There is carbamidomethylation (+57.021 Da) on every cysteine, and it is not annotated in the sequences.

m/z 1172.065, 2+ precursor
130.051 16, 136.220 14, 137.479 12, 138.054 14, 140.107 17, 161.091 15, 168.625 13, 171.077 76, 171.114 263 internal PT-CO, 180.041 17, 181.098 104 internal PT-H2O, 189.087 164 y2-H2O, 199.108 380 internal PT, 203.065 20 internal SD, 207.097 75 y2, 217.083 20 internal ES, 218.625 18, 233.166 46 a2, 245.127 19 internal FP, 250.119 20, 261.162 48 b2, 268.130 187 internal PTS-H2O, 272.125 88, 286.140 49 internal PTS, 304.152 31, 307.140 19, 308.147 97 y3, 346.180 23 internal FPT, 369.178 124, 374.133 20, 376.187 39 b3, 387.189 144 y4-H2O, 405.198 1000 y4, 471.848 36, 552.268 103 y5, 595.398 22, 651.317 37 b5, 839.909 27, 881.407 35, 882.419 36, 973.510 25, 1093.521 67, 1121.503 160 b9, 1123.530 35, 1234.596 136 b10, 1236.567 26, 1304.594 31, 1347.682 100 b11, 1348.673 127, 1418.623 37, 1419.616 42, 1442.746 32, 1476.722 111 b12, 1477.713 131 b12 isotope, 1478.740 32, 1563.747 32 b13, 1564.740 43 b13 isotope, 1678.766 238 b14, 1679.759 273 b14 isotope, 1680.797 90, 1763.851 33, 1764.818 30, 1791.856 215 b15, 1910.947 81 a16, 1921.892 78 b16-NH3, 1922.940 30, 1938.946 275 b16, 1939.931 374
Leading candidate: LFDQFFGEHLLESDLFPTST - confident
Theoretical neutral mass: 2342.1107 Da; Bond coverage: 13 of 19; Protein's organism: Homo sapiens

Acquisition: The sample was taken from Homo sapiens. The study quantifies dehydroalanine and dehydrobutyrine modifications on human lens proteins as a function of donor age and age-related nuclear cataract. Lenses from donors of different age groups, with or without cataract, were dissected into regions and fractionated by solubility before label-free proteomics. The protease here was trypsin. Instrument: Q Exactive (fragmentation by HCD).